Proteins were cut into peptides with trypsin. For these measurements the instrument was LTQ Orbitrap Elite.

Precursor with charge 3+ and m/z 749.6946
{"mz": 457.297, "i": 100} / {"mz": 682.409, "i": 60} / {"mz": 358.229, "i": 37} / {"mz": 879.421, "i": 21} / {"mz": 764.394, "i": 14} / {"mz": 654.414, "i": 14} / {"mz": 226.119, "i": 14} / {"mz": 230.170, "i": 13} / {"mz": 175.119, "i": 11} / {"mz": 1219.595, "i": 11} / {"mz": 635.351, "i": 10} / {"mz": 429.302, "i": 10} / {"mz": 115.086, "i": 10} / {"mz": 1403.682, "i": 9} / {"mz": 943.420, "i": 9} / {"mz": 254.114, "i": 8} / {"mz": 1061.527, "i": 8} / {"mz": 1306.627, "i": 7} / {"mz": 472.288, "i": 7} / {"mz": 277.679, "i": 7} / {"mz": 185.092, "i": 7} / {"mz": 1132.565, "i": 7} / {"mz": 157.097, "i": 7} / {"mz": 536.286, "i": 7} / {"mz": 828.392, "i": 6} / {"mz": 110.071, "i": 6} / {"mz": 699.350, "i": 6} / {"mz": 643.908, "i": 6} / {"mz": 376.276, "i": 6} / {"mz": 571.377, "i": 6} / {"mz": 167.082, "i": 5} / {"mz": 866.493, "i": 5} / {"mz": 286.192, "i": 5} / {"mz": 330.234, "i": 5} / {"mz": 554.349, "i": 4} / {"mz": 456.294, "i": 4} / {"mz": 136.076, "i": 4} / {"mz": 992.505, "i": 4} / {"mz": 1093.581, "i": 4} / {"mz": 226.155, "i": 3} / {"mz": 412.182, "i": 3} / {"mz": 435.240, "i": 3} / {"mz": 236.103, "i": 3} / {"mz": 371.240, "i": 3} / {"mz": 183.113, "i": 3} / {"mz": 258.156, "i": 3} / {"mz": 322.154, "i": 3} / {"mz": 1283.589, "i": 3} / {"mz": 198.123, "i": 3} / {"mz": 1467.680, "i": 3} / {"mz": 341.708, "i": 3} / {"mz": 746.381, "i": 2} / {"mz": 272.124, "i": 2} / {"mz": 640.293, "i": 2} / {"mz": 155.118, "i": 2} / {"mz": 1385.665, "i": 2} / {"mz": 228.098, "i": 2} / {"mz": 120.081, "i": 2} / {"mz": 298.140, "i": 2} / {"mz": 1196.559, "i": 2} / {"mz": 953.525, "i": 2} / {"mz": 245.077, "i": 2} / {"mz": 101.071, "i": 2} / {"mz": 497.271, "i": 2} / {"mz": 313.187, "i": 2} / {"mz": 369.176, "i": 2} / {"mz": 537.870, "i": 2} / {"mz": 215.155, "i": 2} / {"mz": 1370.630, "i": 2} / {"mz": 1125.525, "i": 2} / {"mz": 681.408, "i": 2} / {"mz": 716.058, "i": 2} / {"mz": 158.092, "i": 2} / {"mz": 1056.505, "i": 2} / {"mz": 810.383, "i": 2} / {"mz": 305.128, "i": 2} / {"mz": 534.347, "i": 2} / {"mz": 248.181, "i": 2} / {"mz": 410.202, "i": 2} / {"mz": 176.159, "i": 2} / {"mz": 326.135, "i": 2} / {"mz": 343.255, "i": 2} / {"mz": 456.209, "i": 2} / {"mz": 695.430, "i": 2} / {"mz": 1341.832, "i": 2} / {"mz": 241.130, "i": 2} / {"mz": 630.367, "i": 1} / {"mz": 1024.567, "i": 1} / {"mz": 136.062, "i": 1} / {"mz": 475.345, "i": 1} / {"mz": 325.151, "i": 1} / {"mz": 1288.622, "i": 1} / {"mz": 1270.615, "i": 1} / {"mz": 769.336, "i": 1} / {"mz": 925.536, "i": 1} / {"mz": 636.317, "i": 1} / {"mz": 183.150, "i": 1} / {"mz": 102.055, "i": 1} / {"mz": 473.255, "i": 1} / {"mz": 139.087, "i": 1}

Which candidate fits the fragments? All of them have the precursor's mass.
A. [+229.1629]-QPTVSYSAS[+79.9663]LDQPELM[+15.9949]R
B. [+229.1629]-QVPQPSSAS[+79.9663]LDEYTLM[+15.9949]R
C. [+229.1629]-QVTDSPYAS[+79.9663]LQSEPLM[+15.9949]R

Best fit: B
Series b and y, matched ions: 4 for A, 15 for B and 5 for C.

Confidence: high
Matched peaks: 175.119 -> y1, 322.154 -> y2, 435.240 -> y3, 536.286 -> y4, 699.350 -> y5, 828.392 -> y6, 943.420 -> y7, 1056.505 -> y8, 358.229 -> b1, 457.297 -> b2, 554.349 -> b3, 682.409 -> b4, 866.493 -> b6, 953.525 -> b7, 1024.567 -> b8, 158.092 -> y1-NH3, 258.156 -> y2-CH4SO, 305.128 -> y2-NH3, 371.240 -> y3-CH4SO, 472.288 -> y4-CH4SO, 635.351 -> y5-CH4SO, 764.394 -> y6-CH4SO, 810.383 -> y6-H2O, 879.421 -> y7-CH4SO, 992.505 -> y8-CH4SO, 1125.525 -> y9-H3PO4, 1196.559 -> y10-H3PO4, 1283.589 -> y11-H3PO4, 1370.630 -> y12-H3PO4, 1467.680 -> y13-H3PO4, 1093.581 -> b9-H3PO4, 330.234 -> a1, 429.302 -> a2, 654.414 -> a4, 925.536 -> a7, 157.097 -> internal PS-CO, 167.082 -> internal PS-H2O, 185.092 -> internal PS, 198.123 -> internal PQ-CO, 226.119 -> internal PQ, 245.077 -> internal DE, 254.114 -> internal PSS-H2O, 272.124 -> internal PSS, 410.202 -> internal PQPS, 101.071 -> immonium Q, 102.055 -> immonium E, 136.076 -> immonium Y, 230.170 -> tag ion